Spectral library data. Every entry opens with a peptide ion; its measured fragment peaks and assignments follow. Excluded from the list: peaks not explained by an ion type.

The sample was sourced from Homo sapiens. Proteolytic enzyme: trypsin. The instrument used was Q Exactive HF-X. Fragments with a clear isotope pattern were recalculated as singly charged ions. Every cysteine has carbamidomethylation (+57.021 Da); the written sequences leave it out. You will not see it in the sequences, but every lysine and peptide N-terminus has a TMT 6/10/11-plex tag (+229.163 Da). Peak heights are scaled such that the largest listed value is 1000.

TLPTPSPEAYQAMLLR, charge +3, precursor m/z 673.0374
Masse 230.170 Int. 1000 = tag ion
Masse 444.302 Int. 934 = b2+
Masse 642.403 Int. 735 = b4+
Masse 136.076 Int. 560 = imm(Y)
Masse 175.119 Int. 414 = y1+
Masse 331.218 Int. 407 = b1+
Masse 965.524 Int. 383 = y8+
Masse 1191.619 Int. 382 = y10+
Masse 298.140 Int. 355 = PEA internal
Masse 731.423 Int. 246 = y6+
Masse 894.487 Int. 240 = y7+
Masse 101.071 Int. 229 = imm(Q)
Masse 624.393 Int. 215 = b4-H2O+
Masse 603.365 Int. 209 = y5+
Masse 826.487 Int. 205 = b6+
Masse 1094.568 Int. 196 = y9+
Masse 614.409 Int. 141 = a4+
Masse 808.477 Int. 134 = b6-H2O+
Masse 532.328 Int. 124 = y4+
Masse 798.491 Int. 112 = a6+
Masse 416.307 Int. 111 = a2+
Masse 104.053 Int. 98 = imm(M)
Masse 288.203 Int. 98 = y2+
Masse 102.055 Int. 94 = imm(E)
Masse 363.167 Int. 91 = AYQ internal
Masse 401.288 Int. 78 = y3+
Masse 158.092 Int. 66 = y1-NH3+
Masse 541.355 Int. 52 = b3+
Masse 426.292 Int. 51 = b2-H2O+
Certainty: firm, 99%

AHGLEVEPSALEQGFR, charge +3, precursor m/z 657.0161
Masse 737.414 Int. 1000 = b5+
Masse 1004.516 Int. 480 = y9+
Masse 580.377 Int. 366 = a4+
Masse 608.372 Int. 359 = b4+
Masse 495.287 Int. 310 = b3+
Masse 248.147 Int. 222 = b3++
Masse 709.419 Int. 184 = a5+
Masse 907.463 Int. 167 = y8+
Masse 836.482 Int. 139 = b6+
Masse 438.266 Int. 120 = b2+
Masse 507.267 Int. 107 = y4+
Masse 219.637 Int. 103 = b2++
Masse 820.431 Int. 96 = y7+
Masse 965.525 Int. 93 = b7+
Masse 636.310 Int. 91 = y5+
Masse 749.394 Int. 84 = y6+
Masse 301.207 Int. 77 = b1+
Masse 808.487 Int. 74 = a6+
Masse 175.119 Int. 71 = y1+
Masse 230.170 Int. 64 = tag ion
Masse 102.055 Int. 62 = imm(E)
Masse 256.129 Int. 62 = PSA internal
Masse 238.118 Int. 49 = PSA-H2O internal
Masse 1133.559 Int. 47 = y10+
Masse 379.209 Int. 45 = y3+
Masse 157.097 Int. 41 = PS-CO internal
Masse 185.092 Int. 40 = PS internal
Masse 167.081 Int. 37 = PS-H2O internal
Masse 201.123 Int. 31 = EV-CO internal
Masse 490.240 Int. 30 = y4-NH3+
Masse 1115.548 Int. 30 = y10-H2O+
Masse 987.496 Int. 29 = y9-NH3+
Masse 120.081 Int. 28 = imm(F)
Masse 243.134 Int. 28 = LE internal
Masse 273.212 Int. 26 = a1+
Masse 410.271 Int. 26 = a2+
Masse 229.118 Int. 25 = EV internal
Masse 158.092 Int. 25 = y1-NH3+
Masse 143.118 Int. 24 = GL-CO internal
Masse 110.071 Int. 20 = imm(H)
Masse 1232.625 Int. 20 = y11+
Masse 937.530 Int. 19 = a7+
Masse 171.113 Int. 19 = GL internal
Masse 498.255 Int. 19 = PSALE internal
Masse 719.404 Int. 18 = b5-H2O+
Masse 986.505 Int. 18 = y9-H2O+
Masse 305.161 Int. 17 = y2-NH3+
Masse 889.448 Int. 16 = y8-H2O+
Masse 362.182 Int. 15 = y3-NH3+
Masse 467.293 Int. 14 = a3+
Masse 211.108 Int. 13 = EV-H2O internal
Masse 437.214 Int. 13 = HGLE internal
Masse 322.188 Int. 12 = y2+
Masse 185.128 Int. 10 = AL internal
Masse 818.472 Int. 10 = b6-H2O+
Certainty: firm, 99%